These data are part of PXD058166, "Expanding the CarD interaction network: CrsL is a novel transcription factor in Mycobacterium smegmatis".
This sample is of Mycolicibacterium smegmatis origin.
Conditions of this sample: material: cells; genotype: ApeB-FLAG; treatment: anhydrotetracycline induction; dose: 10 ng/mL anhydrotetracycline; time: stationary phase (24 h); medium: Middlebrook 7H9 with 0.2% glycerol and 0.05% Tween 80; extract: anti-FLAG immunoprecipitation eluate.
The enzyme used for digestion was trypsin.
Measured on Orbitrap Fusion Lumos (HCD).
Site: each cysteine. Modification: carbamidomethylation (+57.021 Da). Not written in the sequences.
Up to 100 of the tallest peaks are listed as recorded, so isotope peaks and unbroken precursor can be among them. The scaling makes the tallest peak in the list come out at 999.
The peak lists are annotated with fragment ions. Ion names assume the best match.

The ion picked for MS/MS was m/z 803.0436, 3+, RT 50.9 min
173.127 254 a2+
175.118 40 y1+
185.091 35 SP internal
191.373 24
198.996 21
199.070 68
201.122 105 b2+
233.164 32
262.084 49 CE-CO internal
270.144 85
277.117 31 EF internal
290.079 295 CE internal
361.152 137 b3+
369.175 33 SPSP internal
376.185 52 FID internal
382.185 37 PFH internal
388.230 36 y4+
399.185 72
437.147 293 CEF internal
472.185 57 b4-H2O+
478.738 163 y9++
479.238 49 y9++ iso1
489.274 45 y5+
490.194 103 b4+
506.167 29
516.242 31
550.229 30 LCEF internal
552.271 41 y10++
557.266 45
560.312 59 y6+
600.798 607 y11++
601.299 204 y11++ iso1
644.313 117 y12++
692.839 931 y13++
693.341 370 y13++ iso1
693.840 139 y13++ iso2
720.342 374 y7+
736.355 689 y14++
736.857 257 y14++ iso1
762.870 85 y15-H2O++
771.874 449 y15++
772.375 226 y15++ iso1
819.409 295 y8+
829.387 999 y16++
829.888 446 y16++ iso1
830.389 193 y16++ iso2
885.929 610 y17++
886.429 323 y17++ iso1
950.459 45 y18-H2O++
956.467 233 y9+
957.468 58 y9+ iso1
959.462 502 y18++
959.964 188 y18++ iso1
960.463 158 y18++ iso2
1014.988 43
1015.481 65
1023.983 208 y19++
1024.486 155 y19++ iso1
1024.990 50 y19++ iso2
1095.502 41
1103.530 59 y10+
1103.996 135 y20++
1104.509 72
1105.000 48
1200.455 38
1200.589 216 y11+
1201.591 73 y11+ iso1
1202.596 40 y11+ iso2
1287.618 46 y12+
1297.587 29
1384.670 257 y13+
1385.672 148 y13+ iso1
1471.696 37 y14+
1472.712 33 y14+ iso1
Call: SLCEFIDASPSPFHVCATAAAR
Assignment confidence: firm, 99%
Formula: C104H159N29O33S2 | Source protein: Probable M18 family aminopeptidase 2 (apeB, I7FLC6) | Position in protein: 7-28 | Residues the ladder does not order: S1-L2